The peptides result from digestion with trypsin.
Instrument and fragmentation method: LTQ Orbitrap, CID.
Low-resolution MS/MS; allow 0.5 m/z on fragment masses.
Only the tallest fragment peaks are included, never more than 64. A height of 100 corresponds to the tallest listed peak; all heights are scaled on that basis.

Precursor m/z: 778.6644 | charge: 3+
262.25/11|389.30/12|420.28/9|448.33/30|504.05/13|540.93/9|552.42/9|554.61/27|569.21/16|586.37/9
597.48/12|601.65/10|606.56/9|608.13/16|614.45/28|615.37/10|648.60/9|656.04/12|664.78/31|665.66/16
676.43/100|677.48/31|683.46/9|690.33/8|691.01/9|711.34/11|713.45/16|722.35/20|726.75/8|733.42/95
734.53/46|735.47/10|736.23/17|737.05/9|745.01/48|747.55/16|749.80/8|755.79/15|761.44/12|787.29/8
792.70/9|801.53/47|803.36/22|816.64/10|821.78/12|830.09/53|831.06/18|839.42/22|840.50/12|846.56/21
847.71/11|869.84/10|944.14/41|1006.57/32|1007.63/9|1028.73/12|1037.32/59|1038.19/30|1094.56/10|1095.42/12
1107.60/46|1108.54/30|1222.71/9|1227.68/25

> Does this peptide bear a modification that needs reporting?
Modified: yes (carbamidomethylation on C2, carbamidomethylation on C9 and carbamidomethylation on C12).

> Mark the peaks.
262.25 is y2 | 420.28 is b7 2+ | 448.33 is y3 | 504.05 is y8 2+ | 554.61 is y9 2+ | 614.45 is b10 2+ | 656.04 is b11-H2O 2+ | 664.78 is b11 2+ | 676.43 is y5 | 677.48 is y5 isotope | 691.01 is y11 2+ | 711.34 is b6 | 733.42 is y6 | 734.53 is y6 isotope | 745.01 is b12 2+ | 801.53 is b13 2+ | 830.09 is b14 2+ | 839.42 is b7 | 840.50 is b7 isotope | 846.56 is y7 | 847.71 is y7 isotope | 944.14 is b16 2+ | 1006.57 is y8 | 1007.63 is y8 isotope | 1037.32 is b17 2+ | 1094.56 is b18 2+ | 1107.60 is y9 | 1108.54 is y9 isotope | 1227.68 is b10

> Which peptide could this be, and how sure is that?
DC[+57.0215]QHGLQDC[+57.0215]ITC[+57.0215]LGPMWDK (0.99)

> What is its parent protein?
Uncharacterized protein (ACA1_123770, L8HGL2), residues 87 to 105.

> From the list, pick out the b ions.
b6, b7, b10, b11, b12, b13, b14, b16, b17 and b18.

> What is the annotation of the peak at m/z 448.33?
The ion y3 gives the peak at m/z 448.33; it corresponds to the last 3 residues (WDK), charge 1+.

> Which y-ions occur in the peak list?
y2, y3, y5, y6, y7, y8, y9 and y11.